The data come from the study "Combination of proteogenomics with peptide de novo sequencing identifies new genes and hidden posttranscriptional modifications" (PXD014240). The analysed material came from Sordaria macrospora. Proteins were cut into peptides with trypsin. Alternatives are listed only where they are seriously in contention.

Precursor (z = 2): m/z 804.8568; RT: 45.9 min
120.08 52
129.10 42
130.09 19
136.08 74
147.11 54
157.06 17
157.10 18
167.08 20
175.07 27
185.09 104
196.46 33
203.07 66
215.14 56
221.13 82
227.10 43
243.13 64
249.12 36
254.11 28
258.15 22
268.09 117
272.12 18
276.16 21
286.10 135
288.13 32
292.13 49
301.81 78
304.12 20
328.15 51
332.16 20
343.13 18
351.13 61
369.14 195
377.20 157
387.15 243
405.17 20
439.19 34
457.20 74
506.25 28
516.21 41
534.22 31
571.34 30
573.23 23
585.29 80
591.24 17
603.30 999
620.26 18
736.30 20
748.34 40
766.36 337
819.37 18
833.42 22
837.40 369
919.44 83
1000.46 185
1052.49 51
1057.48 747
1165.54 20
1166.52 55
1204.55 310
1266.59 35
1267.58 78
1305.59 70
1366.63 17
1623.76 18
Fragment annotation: 147.11 y1; 377.20 y3; 506.25 y4; 603.30 y5; 766.36 y6; 837.40 y7; 1000.46 y8; 1057.48 y9; 1204.55 y10; 1305.59 y11; 203.07 b2; 304.12 b3; 405.17 b4; 129.10 y1-H2O; 130.09 y1-NH3; 258.15 y2-H2O; 585.29 y5-H2O; 748.34 y6-H2O; 286.10 b3-H2O; 387.15 b4-H2O; 534.22 b5-H2O; 591.24 b6-H2O; 175.07 a2; 221.13 internal-TF-CO; 227.10 internal-PE; 249.12 internal-TF; 292.13 internal-GYA; 328.15 internal-PET; 332.16 internal-AYP; 457.20 internal-PETQ[Deamidated]; 120.08 imm. F; 136.08 imm. Y
Assignment: DSTTFGYAYPETQ[Deamidated]K, 0.99
Mass error: -0.1 ppm
Cleavages seen: 11 of 13
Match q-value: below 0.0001
Protein match: tyrosinase (SMACR_01459, A0A8S8ZTB1)
Protein positions: 442-455
Protein's organism: Sordaria macrospora
Measured neutral mass: 1607.699 Da